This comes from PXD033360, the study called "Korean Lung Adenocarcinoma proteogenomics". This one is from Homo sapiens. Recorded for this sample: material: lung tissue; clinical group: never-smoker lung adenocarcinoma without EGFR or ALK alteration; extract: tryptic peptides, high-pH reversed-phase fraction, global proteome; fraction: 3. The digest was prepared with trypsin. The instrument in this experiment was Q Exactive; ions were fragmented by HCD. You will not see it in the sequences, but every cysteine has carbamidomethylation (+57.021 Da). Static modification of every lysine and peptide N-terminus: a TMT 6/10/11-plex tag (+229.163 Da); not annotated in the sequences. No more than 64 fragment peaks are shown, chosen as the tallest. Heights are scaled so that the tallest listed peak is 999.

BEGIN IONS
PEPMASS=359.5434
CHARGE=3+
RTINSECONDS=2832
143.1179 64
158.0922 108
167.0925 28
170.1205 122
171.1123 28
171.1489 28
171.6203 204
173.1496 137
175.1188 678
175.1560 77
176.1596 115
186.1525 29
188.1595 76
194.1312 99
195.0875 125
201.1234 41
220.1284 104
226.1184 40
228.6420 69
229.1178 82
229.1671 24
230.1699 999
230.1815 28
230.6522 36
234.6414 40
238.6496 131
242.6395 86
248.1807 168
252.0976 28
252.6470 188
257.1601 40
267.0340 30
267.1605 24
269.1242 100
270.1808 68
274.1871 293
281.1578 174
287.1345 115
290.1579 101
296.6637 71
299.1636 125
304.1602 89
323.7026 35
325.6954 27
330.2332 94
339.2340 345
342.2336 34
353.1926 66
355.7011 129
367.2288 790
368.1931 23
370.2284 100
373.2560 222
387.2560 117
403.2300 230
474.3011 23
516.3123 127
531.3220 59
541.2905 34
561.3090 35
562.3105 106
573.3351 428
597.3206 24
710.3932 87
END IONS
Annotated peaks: 175.12 = y1 +R, 304.16 = y2 +E, 403.23 = y3 +V, 516.31 = y4 +L, 573.34 = y5 +G, 710.39 = y6 +H, 355.70 = y6++, 367.23 = b1 +H, 252.65 = b2++ +H, 561.31 = b3 +G, 281.16 = b3++, 158.09 = y1-NH3, 287.13 = y2-NH3, 339.23 = a1, 143.12 = GL-CO internal, 167.09 = HG-CO internal, 171.11 = GL internal, 195.09 = HG internal, 201.12 = VE-CO internal, 229.12 = VE internal, 270.18 = GLV internal, 230.17 = tag ion
Rank 1: HHGLVER 99%
Molecular formula: C44[13C]4H78N15[15N]O12 | Theoretical neutral mass: 1075.6090 Da | Backbone bonds with an ion: 6 of 6 | Residues the ladder does not order: none